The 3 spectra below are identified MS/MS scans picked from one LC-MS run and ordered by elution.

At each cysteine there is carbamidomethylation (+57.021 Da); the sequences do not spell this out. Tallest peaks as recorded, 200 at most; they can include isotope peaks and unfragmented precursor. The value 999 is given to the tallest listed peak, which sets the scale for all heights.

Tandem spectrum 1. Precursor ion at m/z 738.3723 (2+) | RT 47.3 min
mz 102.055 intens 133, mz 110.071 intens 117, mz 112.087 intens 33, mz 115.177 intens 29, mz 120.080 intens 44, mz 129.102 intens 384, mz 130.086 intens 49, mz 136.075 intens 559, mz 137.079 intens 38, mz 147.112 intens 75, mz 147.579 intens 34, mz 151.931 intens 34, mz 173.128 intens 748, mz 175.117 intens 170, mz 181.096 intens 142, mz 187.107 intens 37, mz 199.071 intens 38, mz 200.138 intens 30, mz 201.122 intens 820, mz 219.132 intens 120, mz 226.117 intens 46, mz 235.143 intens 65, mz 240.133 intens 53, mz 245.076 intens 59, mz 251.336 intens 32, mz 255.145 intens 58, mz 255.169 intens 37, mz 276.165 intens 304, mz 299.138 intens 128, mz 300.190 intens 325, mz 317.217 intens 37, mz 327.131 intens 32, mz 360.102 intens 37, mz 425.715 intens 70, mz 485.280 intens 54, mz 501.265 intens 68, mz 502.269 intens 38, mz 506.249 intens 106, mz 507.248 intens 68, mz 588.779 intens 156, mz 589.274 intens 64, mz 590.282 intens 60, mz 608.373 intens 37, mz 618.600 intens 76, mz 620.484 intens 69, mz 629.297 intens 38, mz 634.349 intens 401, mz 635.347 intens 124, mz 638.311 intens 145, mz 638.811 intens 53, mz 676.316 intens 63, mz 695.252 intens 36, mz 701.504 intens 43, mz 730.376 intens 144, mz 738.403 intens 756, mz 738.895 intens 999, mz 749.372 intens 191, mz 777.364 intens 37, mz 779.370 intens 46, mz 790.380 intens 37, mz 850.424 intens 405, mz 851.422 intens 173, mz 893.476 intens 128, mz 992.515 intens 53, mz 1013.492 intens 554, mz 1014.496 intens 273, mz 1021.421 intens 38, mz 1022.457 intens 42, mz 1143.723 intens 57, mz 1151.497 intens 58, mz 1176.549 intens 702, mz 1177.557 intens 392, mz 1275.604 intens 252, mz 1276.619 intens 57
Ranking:
#1 SLVYYTDKTETR: 0.99
Ion assignments:
E immonium	102.055
R-NH3 immonium	112.087
Y immonium	136.075
Y immonium M+1	137.079
a2+	173.128
y1+	175.117
b2+	201.122
y2+	276.165
internal-YY-CO	299.138
b3+	300.190
internal-YY	327.131
y7++	425.715
y4+	506.249
y4+ M+1	507.248
y9++	588.779
y5+	634.349
y5+ M+1	635.347
y10++	638.311
y10++ M+1	638.811
y6+	749.372
y7+	850.424
y7+ M+1	851.422
y8+	1013.492
y8+ M+1	1014.496
y9+	1176.549
y9+ M+1	1177.557
y10+	1275.604

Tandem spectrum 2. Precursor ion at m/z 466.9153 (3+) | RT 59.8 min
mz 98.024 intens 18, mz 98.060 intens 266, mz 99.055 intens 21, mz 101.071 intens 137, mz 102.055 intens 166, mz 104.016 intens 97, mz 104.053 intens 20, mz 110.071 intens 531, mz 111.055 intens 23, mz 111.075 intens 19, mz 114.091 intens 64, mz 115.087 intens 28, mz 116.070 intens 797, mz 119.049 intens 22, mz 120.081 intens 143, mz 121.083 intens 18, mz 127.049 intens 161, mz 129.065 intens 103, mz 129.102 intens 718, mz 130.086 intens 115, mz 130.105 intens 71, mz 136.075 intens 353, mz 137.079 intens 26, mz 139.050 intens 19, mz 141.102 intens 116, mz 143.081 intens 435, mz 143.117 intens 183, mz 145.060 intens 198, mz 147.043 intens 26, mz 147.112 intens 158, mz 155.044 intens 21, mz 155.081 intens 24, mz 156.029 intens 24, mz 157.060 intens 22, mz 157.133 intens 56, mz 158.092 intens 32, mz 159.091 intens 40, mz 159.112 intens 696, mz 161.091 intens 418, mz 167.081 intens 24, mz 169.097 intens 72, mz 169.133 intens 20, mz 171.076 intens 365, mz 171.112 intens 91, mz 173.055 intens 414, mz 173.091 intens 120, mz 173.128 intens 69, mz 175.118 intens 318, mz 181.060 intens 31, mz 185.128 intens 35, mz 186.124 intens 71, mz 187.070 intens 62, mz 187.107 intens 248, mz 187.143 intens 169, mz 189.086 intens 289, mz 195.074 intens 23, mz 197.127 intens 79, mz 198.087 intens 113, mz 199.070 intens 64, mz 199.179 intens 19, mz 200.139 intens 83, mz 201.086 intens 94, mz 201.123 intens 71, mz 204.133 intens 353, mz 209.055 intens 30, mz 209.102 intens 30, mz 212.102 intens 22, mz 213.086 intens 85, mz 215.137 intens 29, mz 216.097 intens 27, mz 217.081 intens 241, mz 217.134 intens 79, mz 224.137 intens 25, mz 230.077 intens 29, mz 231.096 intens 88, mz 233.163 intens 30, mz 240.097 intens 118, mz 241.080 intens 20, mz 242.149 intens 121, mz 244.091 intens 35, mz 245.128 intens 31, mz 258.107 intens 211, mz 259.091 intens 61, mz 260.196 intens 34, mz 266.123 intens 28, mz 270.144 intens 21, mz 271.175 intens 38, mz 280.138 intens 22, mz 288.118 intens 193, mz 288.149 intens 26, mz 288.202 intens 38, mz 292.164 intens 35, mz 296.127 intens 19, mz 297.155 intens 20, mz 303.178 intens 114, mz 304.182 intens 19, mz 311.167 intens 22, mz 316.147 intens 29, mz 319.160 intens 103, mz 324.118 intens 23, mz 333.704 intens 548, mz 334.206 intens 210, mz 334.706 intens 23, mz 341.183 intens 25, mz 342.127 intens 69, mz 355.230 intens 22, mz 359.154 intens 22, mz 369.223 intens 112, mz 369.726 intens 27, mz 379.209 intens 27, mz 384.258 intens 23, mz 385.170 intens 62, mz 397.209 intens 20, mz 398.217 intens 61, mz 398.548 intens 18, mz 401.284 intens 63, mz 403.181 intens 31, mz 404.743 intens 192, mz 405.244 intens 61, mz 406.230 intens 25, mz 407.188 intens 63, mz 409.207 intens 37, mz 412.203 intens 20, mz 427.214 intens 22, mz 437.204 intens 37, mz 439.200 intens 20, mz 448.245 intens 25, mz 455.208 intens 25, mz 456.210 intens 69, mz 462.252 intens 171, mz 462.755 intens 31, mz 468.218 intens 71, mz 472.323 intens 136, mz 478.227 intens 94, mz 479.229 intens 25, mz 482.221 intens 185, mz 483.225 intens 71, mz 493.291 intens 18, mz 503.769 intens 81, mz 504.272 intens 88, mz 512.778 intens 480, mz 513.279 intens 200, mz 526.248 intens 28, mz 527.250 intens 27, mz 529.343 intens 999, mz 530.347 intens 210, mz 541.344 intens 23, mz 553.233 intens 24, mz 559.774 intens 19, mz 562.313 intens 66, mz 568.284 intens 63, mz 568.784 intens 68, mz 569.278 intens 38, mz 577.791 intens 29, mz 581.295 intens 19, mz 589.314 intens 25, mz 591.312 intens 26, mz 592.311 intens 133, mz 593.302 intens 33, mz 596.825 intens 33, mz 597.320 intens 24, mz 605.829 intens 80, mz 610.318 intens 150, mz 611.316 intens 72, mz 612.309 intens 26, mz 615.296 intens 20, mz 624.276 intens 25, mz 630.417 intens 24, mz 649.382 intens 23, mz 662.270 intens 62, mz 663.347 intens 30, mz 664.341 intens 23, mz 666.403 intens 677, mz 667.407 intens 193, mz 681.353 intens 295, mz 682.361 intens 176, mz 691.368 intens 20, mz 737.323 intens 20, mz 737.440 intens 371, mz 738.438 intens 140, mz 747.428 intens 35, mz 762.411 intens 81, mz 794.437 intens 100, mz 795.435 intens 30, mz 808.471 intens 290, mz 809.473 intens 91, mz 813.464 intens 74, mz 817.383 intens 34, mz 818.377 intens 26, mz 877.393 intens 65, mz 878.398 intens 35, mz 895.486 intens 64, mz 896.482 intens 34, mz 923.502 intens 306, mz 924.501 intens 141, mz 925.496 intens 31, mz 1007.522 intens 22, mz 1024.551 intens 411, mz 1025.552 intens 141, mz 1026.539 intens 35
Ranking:
#1 STSVTDAAHGALLR: 0.99
Ion assignments:
internal-GA-CO	101.071
H immonium	110.071
H immonium M+1	111.075
internal-AA-CO	115.087
internal-GA	129.065
internal-AA	143.081
internal-AL-CO	157.133
y1-NH3+	158.092
internal-SV-CO	159.112
a2+	161.091
internal-SV-H2O	169.097
b2-H2O+	171.076
internal-VT-CO	173.128
y1+	175.118
internal-AL	185.128
internal-DA	187.070
internal-SV	187.107
b2+	189.086
internal-TD-H2O	199.070
internal-VT	201.123
internal-AH	209.102
internal-TD	217.081
internal-GAL	242.149
b3-H2O+	258.107
internal-AHG	266.123
y2-NH3+	271.175
internal-AAH	280.138
internal-TDA	288.118
y2+	288.202
internal-VTD	316.147
y6++	333.704
y6++ M+1	334.206
y6++ M+2	334.706
internal-GALL	355.230
internal-TDAA	359.154
y7++	369.223
y7++ M+1	369.726
internal-HGAL	379.209
y3-NH3+	384.258
y3+	401.284
internal-SVTD	403.181
y8++	404.743
y8++ M+1	405.244
b10-H2O++	455.208
y9++	462.252
y9++ M+1	462.755
y4+	472.323
y10-H2O++	503.769
y10-H2O++ M+1	504.272
y10++	512.778
y10++ M+1	513.279
y5+	529.343
y5+ M+1	530.347
y11++	562.313
y12-H2O++	596.825
y12++	605.829
y6-NH3+	649.382
y6+	666.403
y6+ M+1	667.407
y7+	737.440
y7+ M+1	738.438
y8+	808.471
y8+ M+1	809.473
y9+	923.502
y9+ M+1	924.501
y10-NH3+	1007.522
y10+	1024.551
y10+ M+1	1025.552

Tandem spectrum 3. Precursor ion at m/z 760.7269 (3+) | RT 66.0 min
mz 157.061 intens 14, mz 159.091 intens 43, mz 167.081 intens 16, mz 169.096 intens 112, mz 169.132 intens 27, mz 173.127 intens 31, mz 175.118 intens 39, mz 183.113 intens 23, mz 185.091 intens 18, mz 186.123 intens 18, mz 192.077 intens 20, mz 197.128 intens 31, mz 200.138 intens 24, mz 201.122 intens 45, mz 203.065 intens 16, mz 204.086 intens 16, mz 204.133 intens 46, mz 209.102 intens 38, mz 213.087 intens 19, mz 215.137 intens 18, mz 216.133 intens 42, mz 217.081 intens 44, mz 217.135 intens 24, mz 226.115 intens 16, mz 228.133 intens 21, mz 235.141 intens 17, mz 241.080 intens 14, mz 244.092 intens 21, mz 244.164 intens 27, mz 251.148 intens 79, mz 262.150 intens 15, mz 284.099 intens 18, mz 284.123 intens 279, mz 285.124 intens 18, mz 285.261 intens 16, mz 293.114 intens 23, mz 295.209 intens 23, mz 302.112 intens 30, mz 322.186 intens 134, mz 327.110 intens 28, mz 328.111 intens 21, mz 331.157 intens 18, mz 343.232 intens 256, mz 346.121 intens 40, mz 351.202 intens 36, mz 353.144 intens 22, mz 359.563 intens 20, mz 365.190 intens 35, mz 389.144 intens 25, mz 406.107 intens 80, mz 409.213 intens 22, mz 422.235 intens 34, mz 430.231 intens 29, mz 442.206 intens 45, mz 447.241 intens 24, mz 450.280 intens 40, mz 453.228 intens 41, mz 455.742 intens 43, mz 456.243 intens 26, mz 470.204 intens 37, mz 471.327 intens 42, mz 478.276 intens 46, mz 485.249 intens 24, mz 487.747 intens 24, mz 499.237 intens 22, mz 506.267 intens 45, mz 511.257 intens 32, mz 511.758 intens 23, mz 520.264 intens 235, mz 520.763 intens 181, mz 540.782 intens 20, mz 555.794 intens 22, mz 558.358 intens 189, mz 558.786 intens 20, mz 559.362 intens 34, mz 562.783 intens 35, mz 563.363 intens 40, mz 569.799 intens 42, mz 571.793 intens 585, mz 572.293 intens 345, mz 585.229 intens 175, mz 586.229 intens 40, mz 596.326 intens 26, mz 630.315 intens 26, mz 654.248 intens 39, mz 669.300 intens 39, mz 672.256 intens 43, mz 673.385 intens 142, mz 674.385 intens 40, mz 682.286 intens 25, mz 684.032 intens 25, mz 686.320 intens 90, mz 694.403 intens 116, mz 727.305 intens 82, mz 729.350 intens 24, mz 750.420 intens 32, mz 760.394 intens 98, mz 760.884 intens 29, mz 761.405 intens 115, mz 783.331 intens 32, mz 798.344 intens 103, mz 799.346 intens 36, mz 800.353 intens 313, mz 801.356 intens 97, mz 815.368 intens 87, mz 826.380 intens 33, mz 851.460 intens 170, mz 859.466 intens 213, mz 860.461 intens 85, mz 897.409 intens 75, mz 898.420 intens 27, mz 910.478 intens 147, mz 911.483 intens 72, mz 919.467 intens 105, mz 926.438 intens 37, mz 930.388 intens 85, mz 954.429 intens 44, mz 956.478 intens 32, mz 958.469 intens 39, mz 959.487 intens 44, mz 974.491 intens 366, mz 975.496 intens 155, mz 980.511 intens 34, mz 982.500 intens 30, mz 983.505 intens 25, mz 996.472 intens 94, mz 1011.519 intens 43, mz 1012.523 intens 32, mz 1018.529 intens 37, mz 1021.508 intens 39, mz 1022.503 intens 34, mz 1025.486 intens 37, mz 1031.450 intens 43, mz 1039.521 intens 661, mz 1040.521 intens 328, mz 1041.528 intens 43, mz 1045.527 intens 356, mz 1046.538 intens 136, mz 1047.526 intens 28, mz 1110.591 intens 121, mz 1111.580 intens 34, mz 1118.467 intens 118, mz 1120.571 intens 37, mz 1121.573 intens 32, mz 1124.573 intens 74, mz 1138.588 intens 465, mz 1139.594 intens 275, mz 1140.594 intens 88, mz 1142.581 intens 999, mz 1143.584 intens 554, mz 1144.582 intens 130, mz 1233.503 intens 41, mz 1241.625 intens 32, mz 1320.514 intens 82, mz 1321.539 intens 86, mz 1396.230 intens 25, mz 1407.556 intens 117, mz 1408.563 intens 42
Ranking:
#1 LKAHLMSEEVPADWDSKPVK: 0.99
Ion assignments:
W immonium	159.091
internal-PA	169.096
internal-VP-CO	169.132
internal-VP	197.128
internal-KA	200.138
internal-DS	203.065
internal-AH	209.102
internal-SK	216.133
internal-SE	217.081
internal-HL	251.148
internal-PAD	284.123
internal-PAD M+1	285.124
b3-H2O+	295.209
internal-DW	302.112
internal-AHL	322.186
internal-SEE-H2O	328.111
internal-DSK	331.157
y3+	343.232
internal-SEE	346.121
internal-WDS	389.144
y7++	430.231
b4+	450.280
internal-AHLM	453.228
b8++	455.742
b8++ M+1	456.243
internal-PADW	470.204
y4+	471.327
y8++	487.747
b9-H2O++	511.257
b9-H2O++ M+1	511.758
b9++	520.264
b9++ M+1	520.763
y5+	558.358
y5+ M+1	559.362
y10-H2O++	562.783
b5+	563.363
b10++	569.799
y10++	571.793
y10++ M+1	572.293
internal-PADWD	585.229
internal-PADWD M+1	586.229
internal-PADWDS	672.256
y6+	673.385
y6+ M+1	674.385
b6+	694.403
y7+	859.466
b8+	910.478
b8+ M+1	911.483
y8-H2O+	956.478
y8+	974.491
y8+ M+1	975.496
a9+	1011.519
a9+ M+1	1012.523
b9-H2O+	1021.508
b9-H2O+ M+1	1022.503
b9+	1039.521
b9+ M+1	1040.521
b9+ M+2	1041.528
y9+	1045.527
y9+ M+1	1046.538
a10+	1110.591
b10-H2O+	1120.571
b10-H2O+ M+1	1121.573
y10-H2O+	1124.573
b10+	1138.588
b10+ M+1	1139.594
b10+ M+2	1140.594
y10+	1142.581
y10+ M+1	1143.584
y10+ M+2	1144.582

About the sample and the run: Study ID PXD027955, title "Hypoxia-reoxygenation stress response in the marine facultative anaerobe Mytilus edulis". The sample analysed here came from Mytilus edulis. Recorded for this sample: material: digestive gland mitochondria; extract: phosphoprotein enrichment; treatment: hypoxia-reoxygenation (10 min anoxia, 15 min reoxygenation). Proteins were digested with trypsin. Instrument: Q Exactive.